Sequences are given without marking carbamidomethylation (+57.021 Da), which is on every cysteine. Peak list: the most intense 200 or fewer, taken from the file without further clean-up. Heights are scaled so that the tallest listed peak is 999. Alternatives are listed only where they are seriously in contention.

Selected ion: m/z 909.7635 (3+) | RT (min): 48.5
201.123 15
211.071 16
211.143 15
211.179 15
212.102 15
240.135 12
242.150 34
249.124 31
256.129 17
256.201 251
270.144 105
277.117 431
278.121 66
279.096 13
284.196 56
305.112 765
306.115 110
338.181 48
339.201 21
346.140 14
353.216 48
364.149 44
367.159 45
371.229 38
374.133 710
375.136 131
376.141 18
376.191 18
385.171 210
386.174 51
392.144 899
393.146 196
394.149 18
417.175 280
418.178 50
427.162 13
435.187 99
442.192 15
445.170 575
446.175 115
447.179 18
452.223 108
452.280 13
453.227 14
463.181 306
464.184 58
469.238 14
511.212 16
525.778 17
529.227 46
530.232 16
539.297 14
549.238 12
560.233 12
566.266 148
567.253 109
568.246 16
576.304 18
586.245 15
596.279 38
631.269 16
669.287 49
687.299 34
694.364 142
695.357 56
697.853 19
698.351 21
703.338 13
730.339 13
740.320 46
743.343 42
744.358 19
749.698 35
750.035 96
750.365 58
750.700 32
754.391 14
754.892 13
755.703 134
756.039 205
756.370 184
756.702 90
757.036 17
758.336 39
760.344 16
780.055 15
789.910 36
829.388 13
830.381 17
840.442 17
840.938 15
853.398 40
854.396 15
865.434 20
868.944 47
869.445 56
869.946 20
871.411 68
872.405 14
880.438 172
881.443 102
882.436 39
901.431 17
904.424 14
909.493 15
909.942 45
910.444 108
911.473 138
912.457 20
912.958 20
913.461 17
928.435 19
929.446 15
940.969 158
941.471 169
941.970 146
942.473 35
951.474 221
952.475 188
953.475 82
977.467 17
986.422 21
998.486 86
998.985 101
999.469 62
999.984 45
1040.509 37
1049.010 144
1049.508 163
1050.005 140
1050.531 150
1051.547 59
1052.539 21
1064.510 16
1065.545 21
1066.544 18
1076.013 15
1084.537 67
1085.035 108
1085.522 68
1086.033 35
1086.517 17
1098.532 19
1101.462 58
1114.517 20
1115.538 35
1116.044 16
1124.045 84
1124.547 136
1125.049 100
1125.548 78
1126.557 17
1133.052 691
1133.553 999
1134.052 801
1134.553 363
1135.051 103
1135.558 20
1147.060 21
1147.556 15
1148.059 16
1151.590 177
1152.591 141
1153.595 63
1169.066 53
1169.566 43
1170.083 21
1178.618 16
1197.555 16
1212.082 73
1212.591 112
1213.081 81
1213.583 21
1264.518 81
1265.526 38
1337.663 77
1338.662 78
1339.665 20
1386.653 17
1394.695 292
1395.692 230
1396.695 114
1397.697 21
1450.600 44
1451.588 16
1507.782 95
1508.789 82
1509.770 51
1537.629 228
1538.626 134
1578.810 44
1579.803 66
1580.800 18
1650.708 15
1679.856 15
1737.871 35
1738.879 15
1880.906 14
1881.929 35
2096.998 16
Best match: [+26.0157]-YDSAPATDGSGTALGWTVAWKNNYR, 0.90
Modified residues: an acetaldehyde adduct on the N-terminus
Intensity explained: 74%
Backbone bonds with an ion: 22 of 24
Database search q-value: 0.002
Species: Streptomyces avidinii
Order not shown by the fragments: Y1-D2, Y24-R25
Labelled peaks: 201.12 [internal TV] | 240.14 [internal APA] | 242.15 [internal ALG] | 256.13 [internal SAP] | 270.14 [internal PAT] | 277.12 [a_2] | 278.12 [a_2 isotope] | 305.11 [b_2] | 306.12 [b_2 isotope] | 338.18 [y_2] | 364.15 [a_3] | 374.13 [b_3-H2O] | 375.14 [b_3-H2O isotope] | 376.14 [b_3-H2O 2nd isotope] | 385.17 [internal PATD] | 386.17 [internal PATD isotope] | 392.14 [b_3] | 393.15 [b_3 isotope] | 394.15 [b_3 2nd isotope] | 435.19 [a_4] | 442.19 [internal PATDG] | 445.17 [b_4-H2O] | 446.18 [b_4-H2O isotope] | 447.18 [b_4-H2O 2nd isotope] | 452.22 [y_3] | 453.23 [y_3 isotope] | 463.18 [b_4] | 464.18 [b_4 isotope] | 525.78 [y_8++] | 529.23 [internal PATDGS] | 530.23 [internal PATDGS isotope] | 549.24 [y_4-NH3] | 560.23 [b_5] | 566.27 [y_4] | 576.30 [y_9++] | 631.27 [b_6] | 694.36 [y_5] | 697.85 [y_11++] | 698.35 [y_11++ isotope] | 754.39 [y_12++] | 754.89 [y_12++ isotope] | 789.91 [y_13++] | 840.44 [y_14++] | 840.94 [y_14++ isotope] | 868.94 [y_15++] | 869.45 [y_15++ isotope] | 869.95 [y_15++ 2nd isotope] | 880.44 [y_6] | 881.44 [y_6 isotope] | 912.46 [y_16++] | 912.96 [y_16++ isotope] | 913.46 [y_16++ 2nd isotope] | 940.97 [y_17++] | 941.47 [y_17++ isotope] | 941.97 [y_17++ 2nd isotope] | 942.47 [y_17++ 3rd isotope] | 951.47 [y_7] | 952.48 [y_7 isotope] | 953.48 [y_7 2nd isotope] | 998.49 [y_18++] | 998.99 [y_18++ isotope] | 1049.01 [y_19++] | 1049.51 [y_19++ isotope] | 1050.01 [y_19++ 2nd isotope] | 1050.53 [y_8] | 1076.01 [y_20-NH3++] | 1084.54 [y_20++] | 1085.04 [y_20++ isotope] | 1124.05 [y_21-H2O++] | 1124.55 [y_21-NH3++] | 1125.05 [y_21-NH3++ isotope] | 1125.55 [y_21-NH3++ 2nd isotope] | 1133.05 [y_21++] | 1133.55 [y_21++ isotope] | 1134.05 [y_21++ 2nd isotope] | 1134.55 [y_21++ 3rd isotope] | 1151.59 [y_9] | 1152.59 [y_9 isotope] | 1153.60 [y_9 2nd isotope] | 1212.08 [y_23++] | 1212.59 [y_23++ isotope] | 1337.66 [y_10] | 1338.66 [y_10 isotope] | 1339.67 [y_10 2nd isotope] | 1394.70 [y_11] | 1395.69 [y_11 isotope] | 1396.70 [y_11 2nd isotope] | 1397.70 [y_11 3rd isotope] | 1507.78 [y_12] | 1508.79 [y_12 isotope] | 1578.81 [y_13] | 1579.80 [y_13 isotope] | 1580.80 [y_13 2nd isotope] | 1679.86 [y_14] | 2097.00 [y_19]

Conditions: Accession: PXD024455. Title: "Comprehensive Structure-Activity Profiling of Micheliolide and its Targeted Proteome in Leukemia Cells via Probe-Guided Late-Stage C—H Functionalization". Sample: Homo sapiens. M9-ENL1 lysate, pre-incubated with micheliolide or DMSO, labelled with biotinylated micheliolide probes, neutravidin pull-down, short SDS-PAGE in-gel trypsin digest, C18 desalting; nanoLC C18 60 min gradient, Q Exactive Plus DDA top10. Sample conditions: strain: M9-ENL1; material: cell lysate; extract: neutravidin pull-down with biotinylated micheliolide probe. The digest was prepared with trypsin. For these measurements the instrument was Q Exactive Plus and fragmentation was done by HCD.